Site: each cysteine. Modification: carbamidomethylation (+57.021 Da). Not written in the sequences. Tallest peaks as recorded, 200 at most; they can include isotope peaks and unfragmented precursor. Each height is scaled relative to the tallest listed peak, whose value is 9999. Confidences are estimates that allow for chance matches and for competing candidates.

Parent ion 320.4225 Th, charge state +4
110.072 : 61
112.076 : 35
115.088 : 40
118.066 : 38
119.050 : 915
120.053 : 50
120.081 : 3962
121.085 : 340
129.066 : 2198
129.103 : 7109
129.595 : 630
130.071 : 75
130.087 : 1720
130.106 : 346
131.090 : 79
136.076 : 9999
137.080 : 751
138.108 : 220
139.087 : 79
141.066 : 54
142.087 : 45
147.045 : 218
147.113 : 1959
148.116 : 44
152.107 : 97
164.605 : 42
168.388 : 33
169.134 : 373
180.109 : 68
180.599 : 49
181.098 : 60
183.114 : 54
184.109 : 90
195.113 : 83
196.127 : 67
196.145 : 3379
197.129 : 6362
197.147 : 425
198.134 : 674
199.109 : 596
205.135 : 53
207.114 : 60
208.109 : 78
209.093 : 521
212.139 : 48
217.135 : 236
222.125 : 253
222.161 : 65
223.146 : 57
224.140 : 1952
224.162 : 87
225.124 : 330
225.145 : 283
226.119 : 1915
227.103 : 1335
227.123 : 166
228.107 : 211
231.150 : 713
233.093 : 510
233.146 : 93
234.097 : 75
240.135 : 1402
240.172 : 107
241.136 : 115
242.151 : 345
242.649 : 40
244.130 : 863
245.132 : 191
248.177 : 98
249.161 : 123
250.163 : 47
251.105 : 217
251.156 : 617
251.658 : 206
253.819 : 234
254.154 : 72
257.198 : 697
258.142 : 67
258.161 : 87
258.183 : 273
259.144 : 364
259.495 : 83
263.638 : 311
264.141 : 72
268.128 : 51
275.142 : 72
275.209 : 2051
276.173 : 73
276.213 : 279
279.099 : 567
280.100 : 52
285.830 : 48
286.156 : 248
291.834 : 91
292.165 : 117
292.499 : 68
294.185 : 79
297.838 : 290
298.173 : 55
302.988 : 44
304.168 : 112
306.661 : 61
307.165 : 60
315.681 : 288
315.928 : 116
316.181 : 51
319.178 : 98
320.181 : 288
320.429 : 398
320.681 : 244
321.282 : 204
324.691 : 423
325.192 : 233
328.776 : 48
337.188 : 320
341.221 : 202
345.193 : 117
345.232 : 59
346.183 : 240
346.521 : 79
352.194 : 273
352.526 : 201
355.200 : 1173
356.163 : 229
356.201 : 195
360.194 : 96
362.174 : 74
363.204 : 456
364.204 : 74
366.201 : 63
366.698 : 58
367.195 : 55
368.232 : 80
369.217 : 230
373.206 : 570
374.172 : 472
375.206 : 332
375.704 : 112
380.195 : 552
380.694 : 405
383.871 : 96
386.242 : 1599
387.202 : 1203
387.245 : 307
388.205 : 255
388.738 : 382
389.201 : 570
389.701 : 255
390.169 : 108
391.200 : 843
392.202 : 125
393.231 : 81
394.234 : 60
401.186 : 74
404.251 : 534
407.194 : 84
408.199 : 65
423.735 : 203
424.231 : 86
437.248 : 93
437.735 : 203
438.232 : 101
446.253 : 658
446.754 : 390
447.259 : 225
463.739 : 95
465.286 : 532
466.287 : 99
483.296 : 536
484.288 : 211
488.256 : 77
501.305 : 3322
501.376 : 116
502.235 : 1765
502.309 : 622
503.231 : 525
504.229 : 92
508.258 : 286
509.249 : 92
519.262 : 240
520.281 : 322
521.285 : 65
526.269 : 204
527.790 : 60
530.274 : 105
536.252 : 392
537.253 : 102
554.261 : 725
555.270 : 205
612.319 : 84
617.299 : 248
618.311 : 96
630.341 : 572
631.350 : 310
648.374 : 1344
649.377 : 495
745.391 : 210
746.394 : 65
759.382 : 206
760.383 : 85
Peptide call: [Gln->pyro-Glu]-QIYDKFPEKK (confidence 90%)
Precursor mass error: -3.7 ppm
Explained intensity: 64%
Matched peaks: imm(Y) (136.076); y1-18 (129.103); a2 (197.129); imm(F) (120.081); y4 (501.305); y2 (275.209); y1 (147.113); y1-17 (130.087); y3-18 (386.242); y5 (648.374); int(PE) (227.103); int(PEK) (355.200); int(DK) (244.130); int(DKF) (391.200); imm(Y) isotope (137.080); int(YDKF) (554.261); y2-18 (257.198); a2 isotope (198.134); y7^2 (446.253); y2-17^2 (129.595); y4 isotope (502.309); y4^2 (251.156); int(PE-28) (199.109); int(YD) (279.099); y4-18 (483.296); y3 (404.251); int(PE-18) (209.093); y5 isotope (649.377); int(FPE) (374.172); y5^2 (324.691); y7^2 isotope (446.754); y6^2 (388.738); y4-18^2 (242.151); imm(F) isotope (121.085); b2 (225.124); int(IYDK) (520.281); int(PEK-18) (337.188); y3-18 isotope (387.245); y7^3 (297.838); y2 isotope (276.213); y2-17 (258.183); y8^3 (352.194); int(FP-28) (217.135); y5^2 isotope (325.192); int(FPE-18) (356.163); y7^2 2nd isotope (447.259); y2^2 (138.108); int(YD-28) (251.105); int(PE) isotope (228.107); y4^2 isotope (251.658); int(YDKF) isotope (555.270); y7-17^2 (437.735); y8^3 isotope (352.526); int(PEK) isotope (356.201); int(FP) (245.132); int(DKF) isotope (392.202); int(KF-28) (248.177); a3 (360.194); y7-18^2 (437.248); int(YDK) (407.194); y6^3 (259.495); y1-17 isotope (131.090); int(DKFP) (488.256); int(KF) (276.173); int(IYDK) isotope (521.285); b2-18 (207.114); y8^2 (527.790); y7^3 isotope (298.173); int(YD) isotope (280.100); y1 isotope (148.116)

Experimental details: Sample organism: Homo sapiens. Digestion was done with trypsin. Fragmentation was done with HCD.